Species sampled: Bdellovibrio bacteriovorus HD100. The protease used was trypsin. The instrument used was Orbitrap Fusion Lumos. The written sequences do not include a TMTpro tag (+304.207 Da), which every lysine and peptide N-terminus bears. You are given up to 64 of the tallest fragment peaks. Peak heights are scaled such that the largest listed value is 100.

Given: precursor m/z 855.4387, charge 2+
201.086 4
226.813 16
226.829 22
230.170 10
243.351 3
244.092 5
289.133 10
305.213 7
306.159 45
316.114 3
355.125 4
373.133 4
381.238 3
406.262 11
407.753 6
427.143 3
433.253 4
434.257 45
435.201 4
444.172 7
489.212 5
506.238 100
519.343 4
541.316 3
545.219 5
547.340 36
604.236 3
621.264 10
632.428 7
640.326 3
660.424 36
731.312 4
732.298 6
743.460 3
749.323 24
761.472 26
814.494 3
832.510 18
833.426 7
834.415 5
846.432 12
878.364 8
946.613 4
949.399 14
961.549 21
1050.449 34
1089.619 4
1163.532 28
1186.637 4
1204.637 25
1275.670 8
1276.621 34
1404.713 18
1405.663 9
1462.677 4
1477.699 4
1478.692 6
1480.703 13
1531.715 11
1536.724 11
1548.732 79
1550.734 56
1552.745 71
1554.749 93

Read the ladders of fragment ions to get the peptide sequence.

The precursor ion (m/z 855.4387, charge 2+) has a neutral mass of 1708.863 Da.

y series, reading in from the C-terminus, initial value water plus a proton (19.018):
y2 306.159: +287.141 = a gap that could be M + R, or T + W
y3 435.201: +129.042 = E
y4 506.238: +71.037 = A
y5 621.264: +115.026 = D
y6 749.323: +128.059 = Q
y7 878.364: +129.041 = E
y8 949.399: +71.035 = A
y9 1050.449: +101.050 = T
y10 1163.532: +113.083 = L/I
y11 1276.621: +113.089 = L/I
The gap from the last y ion to the whole peptide (MH+) is 433.25, which corresponds to E with the terminal +304.21

b series read N-terminus first; origin at a proton (1.007):
b1 434.257: +433.250 = E with the terminal +304.21
b2 547.340: +113.083 = L/I
b3 660.424: +113.084 = L/I
b4 761.472: +101.048 = T
b5 832.510: +71.038 = A
b6 961.549: +129.039 = E
b7 1089.619: +128.070 = Q
b8 1204.637: +115.018 = D
b9 1275.670: +71.033 = A
b10 1404.713: +129.043 = E
Step from the final b ion to the whole peptide (MH+ - H2O): 287.15 = a gap that could be M + R, or T + W

So far the sequence reads ELLTAEQDAE(287.141 Da), with masses in place of the unread parts. Mass does not tell L from I, so L stands for either.

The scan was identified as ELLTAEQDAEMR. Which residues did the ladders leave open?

MR accounts for the 287.141 gap (calc. 287.142).
Its calculated mass is 1708.863 Da, and the precursor gives 1708.863.

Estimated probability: 99%
Interpreted peaks: int AE (201.086), int QD (244.092), y2-NH3+ (289.133), intact tag (305.213), y2+ (306.159), int DAE (316.114), int EQD-H2O (355.125), int EQD (373.133), a1+ (406.262), b1+ (434.257), y3+ (435.201), int AEQD (444.172), y4-NH3+ (489.212), y4+ (506.238), a2+ (519.343), b2+ (547.340), y5-NH3+ (604.236), y5+ (621.264), a3+ (632.428), b3+ (660.424), y6-H2O+ (731.312), y6-NH3+ (732.298), b4-H2O+ (743.460), y6+ (749.323), b4+ (761.472), b5-H2O+ (814.494), b5+ (832.510), prec-H2O++ (846.432), y7+ (878.364), y8+ (949.399), b6+ (961.549), y9+ (1050.449), b7+ (1089.619), y10+ (1163.532), b8+ (1204.637), b9+ (1275.670), y11+ (1276.621), b10+ (1404.713)